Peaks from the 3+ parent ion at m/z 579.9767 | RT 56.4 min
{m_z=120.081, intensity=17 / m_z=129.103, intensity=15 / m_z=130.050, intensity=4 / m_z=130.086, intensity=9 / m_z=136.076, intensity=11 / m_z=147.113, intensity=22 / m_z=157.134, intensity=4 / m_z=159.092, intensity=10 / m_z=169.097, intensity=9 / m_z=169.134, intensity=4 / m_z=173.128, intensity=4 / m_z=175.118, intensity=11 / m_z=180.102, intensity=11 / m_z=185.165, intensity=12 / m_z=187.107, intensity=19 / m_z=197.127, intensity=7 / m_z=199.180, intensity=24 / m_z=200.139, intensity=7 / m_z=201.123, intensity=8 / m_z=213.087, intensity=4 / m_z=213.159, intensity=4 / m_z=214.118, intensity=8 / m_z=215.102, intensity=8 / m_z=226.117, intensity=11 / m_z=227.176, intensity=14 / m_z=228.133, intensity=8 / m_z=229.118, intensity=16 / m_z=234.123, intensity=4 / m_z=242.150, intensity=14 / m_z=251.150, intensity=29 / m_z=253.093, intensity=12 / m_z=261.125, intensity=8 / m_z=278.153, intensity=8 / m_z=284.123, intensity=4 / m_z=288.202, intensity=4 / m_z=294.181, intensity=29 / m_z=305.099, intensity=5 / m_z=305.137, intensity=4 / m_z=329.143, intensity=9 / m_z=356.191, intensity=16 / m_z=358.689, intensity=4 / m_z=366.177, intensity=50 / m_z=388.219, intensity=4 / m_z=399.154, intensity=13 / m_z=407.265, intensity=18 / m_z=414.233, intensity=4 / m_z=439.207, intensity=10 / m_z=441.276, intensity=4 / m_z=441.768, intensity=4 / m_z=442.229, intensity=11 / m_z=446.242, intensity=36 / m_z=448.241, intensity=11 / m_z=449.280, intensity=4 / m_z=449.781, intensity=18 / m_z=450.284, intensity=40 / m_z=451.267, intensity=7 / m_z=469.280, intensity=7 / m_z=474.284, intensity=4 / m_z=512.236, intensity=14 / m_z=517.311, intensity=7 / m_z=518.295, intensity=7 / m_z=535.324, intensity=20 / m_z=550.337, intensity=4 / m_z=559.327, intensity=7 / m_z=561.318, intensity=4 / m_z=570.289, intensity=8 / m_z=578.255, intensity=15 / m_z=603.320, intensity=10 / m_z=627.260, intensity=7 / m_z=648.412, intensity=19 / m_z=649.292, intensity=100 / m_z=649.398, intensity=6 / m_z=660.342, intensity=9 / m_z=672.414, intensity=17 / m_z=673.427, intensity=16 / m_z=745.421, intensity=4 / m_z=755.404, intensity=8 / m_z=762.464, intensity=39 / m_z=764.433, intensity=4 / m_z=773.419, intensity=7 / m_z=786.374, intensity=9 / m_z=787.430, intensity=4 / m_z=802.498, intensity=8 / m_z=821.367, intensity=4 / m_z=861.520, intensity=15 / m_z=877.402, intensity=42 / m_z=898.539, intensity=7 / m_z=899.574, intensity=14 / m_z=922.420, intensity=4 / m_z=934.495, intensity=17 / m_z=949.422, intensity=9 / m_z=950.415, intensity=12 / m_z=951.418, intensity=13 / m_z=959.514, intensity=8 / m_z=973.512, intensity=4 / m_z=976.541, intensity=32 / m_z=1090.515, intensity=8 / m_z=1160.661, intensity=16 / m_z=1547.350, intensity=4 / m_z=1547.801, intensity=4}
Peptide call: LHDPDAIDVNIQIFK, high
Mods: none
Formula: C79H124N20O24
Monoisotopic mass: 1736.9097 Da
Precursor mass error: -0.8 ppm
Backbone bonds with an ion: 11 of 14
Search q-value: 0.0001
From protein: RING-type E3 ubiquitin transferase (PSYICH_LOCUS4049, A0A9P0GAD8)
Residues: 225-239
Species: Psylliodes chrysocephalus
Residues whose order the peaks leave open: L1-H2, P4-D5, V9-N10
Annotated peaks:
F immonium: 120.081
y1-H2O: 129.103
y1-NH3: 130.086
y1: 147.113
internal DV-CO: 187.107
internal NI-CO: 200.139
internal ID-CO: 201.123
internal DP: 213.087
internal VN: 214.118
internal DV: 215.102
internal NI: 228.133
internal ID: 229.118
internal IQ: 242.150
b2: 251.150
internal HD: 253.093
internal PDA: 284.123
y2: 294.181
internal DVN: 329.143
internal NIQ: 356.191
b3: 366.177
y3: 407.265
b8 2+: 439.207
internal IDVN: 442.229
internal PDAID: 512.236
y4-H2O: 517.311
y4-NH3: 518.295
y4: 535.324
b5: 578.255
y5: 648.412
b6: 649.292
y6-NH3: 745.421
y7: 861.520
b8: 877.402
y8-NH3: 959.514
y8: 976.541
b10: 1090.515
y10: 1160.661

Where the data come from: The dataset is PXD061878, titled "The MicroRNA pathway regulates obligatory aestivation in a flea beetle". Biological source: Psylliodes chrysocephalus. Experimental condition: material: whole body, adult females (pool of 4). Proteins were digested with trypsin. Acquisition details: instrument Q Exactive, fragmentation HCD.